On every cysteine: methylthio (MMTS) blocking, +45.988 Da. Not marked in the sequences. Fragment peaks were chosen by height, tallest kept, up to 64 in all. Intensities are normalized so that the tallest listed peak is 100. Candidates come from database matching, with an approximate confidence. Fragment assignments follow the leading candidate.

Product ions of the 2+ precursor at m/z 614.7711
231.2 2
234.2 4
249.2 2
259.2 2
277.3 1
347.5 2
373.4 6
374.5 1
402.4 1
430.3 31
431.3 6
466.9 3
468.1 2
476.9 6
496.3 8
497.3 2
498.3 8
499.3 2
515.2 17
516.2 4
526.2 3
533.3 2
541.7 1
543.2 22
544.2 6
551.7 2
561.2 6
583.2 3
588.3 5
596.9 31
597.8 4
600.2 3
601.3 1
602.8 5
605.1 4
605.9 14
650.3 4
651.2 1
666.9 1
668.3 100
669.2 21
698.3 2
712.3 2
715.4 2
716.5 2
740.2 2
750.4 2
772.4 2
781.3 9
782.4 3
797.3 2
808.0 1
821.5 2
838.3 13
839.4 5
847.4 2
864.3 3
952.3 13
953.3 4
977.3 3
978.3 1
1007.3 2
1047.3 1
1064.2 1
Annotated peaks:
- 234.2: y2
- 476.9: y9^2
- 496.3: y4
- 497.3: y4 M+1
- 543.2: b5-18
- 561.2: b5
- 600.2: b6-18
- 605.9: precursor-18^2
- 650.3: y6-18
- 668.3: y6
- 669.2: y6 M+1
- 715.4: b7-18
- 781.3: y7
- 782.4: y7 M+1
- 838.3: y8
- 839.4: y8 M+1
- 864.3: b8-18
- 952.3: y9
- 953.3: y9 M+1
- 977.3: b9-18
Candidate: EFNGLGDCLSK [very high]
PTMs: only the fixed ones
Formula: C51H81N13O18S2
Monoisotopic mass: 1227.5264 Da
Explained intensity: 57%
Bond coverage: 6 of 10
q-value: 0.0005
Measured neutral mass: 1227.528 Da
Residues whose order the peaks leave open: E1-F2, G6-D7, C8-L9, S10-K11

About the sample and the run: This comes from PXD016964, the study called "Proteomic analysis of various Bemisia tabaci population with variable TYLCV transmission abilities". Sample origin: Bemisia tabaci. Adults ground in liquid nitrogen, TCA-acetone precipitation, urea solubilisation, DTT reduction, MMTS blocking, trypsin digestion, SPE desalting; nanoLC C18 on LTQ Orbitrap Velos, top-10 DDA, triplicate injections with blanks. Experimental condition: material: whole adult insects; medium: cotton seedlings. The sample was digested using trypsin. Acquisition instrument: LTQ Orbitrap Velos. Expect fragment mass errors of up to 0.5 m/z.